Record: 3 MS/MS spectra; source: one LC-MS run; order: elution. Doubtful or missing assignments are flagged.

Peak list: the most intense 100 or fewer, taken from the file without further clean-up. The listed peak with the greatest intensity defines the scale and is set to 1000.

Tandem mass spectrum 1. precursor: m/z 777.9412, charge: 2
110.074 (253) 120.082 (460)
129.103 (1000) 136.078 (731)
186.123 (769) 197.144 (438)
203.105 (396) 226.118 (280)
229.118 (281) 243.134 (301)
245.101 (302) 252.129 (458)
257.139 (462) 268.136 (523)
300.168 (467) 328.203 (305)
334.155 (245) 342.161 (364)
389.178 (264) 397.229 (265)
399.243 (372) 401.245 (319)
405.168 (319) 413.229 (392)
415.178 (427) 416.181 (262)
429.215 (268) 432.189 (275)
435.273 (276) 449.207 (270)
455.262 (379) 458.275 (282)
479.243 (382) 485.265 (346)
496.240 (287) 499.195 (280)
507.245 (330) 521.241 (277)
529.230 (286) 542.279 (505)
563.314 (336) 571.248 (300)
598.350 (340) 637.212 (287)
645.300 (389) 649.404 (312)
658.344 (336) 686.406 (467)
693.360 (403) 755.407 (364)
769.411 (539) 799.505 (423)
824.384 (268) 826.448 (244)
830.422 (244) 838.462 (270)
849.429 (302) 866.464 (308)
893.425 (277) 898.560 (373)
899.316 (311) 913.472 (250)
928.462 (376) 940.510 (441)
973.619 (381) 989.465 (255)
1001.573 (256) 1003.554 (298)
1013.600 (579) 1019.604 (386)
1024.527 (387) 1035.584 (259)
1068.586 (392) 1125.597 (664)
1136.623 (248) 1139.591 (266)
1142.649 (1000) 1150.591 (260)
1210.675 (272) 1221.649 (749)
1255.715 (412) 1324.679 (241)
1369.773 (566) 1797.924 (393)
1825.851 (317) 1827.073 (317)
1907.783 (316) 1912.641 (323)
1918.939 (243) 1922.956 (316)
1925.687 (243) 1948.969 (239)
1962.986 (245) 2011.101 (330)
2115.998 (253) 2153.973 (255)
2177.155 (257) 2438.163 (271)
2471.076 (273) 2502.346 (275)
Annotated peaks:
1142.65  y11
186.12  b2
1221.65  b12-17
1125.60  b11
1013.60  y10
1369.77  y13
769.41  prec-17^2+
542.28  b5
300.17  b3
686.41  y7
940.51  b9
799.51  y8
1255.72  y12
1068.59  b10
898.56  y9
485.27  internal KNIE
598.35  y6-17
563.31  b11^2+
Peptide candidates:
1. GKNIEDVIAQGIGKL, probability 0.90
PTMs: none | Precursor error: -6.3 ppm | Matched intensity: 26% | Bond coverage: 10 of 14 | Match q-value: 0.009 | Order taken from the database: G1-K2, I12-L15

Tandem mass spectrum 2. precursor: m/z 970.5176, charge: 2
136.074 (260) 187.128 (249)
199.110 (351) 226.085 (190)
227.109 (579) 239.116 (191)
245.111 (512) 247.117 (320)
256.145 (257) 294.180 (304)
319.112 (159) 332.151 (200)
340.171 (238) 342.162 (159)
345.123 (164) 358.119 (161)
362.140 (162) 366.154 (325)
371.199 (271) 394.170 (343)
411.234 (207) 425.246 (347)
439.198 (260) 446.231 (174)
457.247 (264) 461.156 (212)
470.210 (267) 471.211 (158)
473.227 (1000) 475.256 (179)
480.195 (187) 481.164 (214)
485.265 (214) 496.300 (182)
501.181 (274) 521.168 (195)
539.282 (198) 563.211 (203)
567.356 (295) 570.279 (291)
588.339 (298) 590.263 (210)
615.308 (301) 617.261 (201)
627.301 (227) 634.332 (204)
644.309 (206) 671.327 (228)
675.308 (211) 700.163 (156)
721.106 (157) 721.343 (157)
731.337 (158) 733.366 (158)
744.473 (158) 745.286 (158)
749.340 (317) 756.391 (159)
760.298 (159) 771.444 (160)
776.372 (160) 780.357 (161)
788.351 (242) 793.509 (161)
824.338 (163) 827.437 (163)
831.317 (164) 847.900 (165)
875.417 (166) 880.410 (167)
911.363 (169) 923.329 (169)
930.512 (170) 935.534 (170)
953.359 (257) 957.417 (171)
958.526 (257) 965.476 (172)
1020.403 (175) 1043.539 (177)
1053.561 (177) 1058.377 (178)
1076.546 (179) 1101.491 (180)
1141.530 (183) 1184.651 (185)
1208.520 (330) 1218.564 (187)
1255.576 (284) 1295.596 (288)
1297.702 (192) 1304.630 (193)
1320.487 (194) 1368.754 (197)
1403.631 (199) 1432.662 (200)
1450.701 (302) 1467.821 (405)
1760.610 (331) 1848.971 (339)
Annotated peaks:
473.23  y4
1467.82  b14
588.34  b5
136.07  imm. Y
958.53  b9
1368.75  b13
1297.70  b12
1184.65  b11
1053.56  y10
756.39  y7
Peptide candidates:
1. IPITYPTTAPEIAVPELD, probability 0.75
2. none of these, probability 0.25

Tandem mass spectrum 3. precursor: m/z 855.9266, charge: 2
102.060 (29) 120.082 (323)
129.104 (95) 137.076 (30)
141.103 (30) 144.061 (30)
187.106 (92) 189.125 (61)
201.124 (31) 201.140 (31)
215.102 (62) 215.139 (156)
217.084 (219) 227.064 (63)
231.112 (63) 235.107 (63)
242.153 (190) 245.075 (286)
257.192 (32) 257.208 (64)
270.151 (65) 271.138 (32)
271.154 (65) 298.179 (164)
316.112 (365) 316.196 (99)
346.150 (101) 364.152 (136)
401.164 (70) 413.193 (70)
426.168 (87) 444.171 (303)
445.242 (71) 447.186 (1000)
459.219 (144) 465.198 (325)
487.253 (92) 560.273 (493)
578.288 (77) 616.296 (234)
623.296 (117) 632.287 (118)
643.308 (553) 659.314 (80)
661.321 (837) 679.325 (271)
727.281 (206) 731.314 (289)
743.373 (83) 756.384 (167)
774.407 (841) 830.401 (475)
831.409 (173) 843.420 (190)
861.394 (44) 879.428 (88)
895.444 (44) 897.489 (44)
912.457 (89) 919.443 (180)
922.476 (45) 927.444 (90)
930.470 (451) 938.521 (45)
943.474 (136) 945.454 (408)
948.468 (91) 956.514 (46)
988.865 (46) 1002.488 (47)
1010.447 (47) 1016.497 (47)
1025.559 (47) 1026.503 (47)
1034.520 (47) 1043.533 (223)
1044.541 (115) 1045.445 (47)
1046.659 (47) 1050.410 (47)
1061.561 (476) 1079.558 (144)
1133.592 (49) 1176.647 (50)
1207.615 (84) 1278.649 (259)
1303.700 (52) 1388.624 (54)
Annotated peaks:
447.19  b4-18
774.41  b7-18
661.32  b6-18
560.27  b5-18
1061.56  b10-18
316.11  internal AED
465.20  b4
120.08  imm. F
444.17  internal QAED
245.08  internal ED
679.33  b6
1278.65  b12
217.08  b2
242.15  internal LQ
919.44  y9
215.14  internal TL
1079.56  b10
364.15  b3
632.29  y6
346.15  b3-18
187.11  internal DV-28
948.47  b9-18
879.43  b8
1207.62  b11
578.29  b5
227.06  internal ED-18
215.10  internal DV
189.13  y2
1133.59  y11
201.12  internal IS
Peptide candidates:
1. TDFTLTISSLQAEDVA, probability 0.99
PTMs: none | Precursor error: +1.6 ppm | Matched intensity: 55% | Bond coverage: 11 of 15 | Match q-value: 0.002 | Order taken from the database: T1-D2, S9-L10, E13-D14, V15-A16

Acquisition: Origin (species): Homo sapiens. The sample: run type: fraction series; strain: IHW09052; material: HLA-homozygous B lymphoblastoid cells; medium: RPMI with 15% fetal bovine serum and sodium pyruvate; extract: HLA-DQ-bound peptides (SPVL3 antibody affinity eluate); fraction: RP-HPLC fraction 25. Peptides analyzed as is, no protease digest. Measurements were performed with TripleTOF 5600 as the instrument.